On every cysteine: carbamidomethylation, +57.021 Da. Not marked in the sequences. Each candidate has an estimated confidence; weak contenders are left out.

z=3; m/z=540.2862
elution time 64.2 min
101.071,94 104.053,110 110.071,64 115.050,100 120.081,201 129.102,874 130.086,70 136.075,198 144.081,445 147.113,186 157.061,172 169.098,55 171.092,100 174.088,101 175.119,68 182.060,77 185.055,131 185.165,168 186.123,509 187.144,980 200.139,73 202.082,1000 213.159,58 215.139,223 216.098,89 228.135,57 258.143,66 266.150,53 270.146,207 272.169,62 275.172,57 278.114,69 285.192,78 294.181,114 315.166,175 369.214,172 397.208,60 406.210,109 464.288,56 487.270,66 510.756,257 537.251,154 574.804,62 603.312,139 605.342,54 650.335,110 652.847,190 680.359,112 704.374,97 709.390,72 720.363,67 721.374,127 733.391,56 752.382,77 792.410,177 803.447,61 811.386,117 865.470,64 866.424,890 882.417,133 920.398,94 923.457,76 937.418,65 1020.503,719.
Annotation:
147.113: y1
275.172: y2
406.210: y3
537.251: y4
650.335: y5
721.374: y6
792.410: y7
923.457: y8
1020.503: y9
510.756: y9(2+)
574.804: y10(2+)
603.312: y11(2+)
652.847: y12(2+)
709.390: y13(2+)
202.082: b2
315.166: b3
129.102: y1-H2O
130.086: y1-NH3
258.143: y2-NH3
185.055: b2-NH3
397.208: b4-NH3
174.088: a2
285.192: int. VGK
101.071: imm. Q
104.053: imm. M
Call: SNIVGKPMAALMMQK (confident)
Monoisotopic mass: 1617.8405 Da; Cleavages seen: 13 of 14; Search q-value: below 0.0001; Residues whose order the peaks leave open: S1-N2

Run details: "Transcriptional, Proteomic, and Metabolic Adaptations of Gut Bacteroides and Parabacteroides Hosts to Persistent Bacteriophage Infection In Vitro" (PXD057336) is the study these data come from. For digestion, trypsin was used. Precursors were fragmented using HCD; instrument: Orbitrap Exploris 480.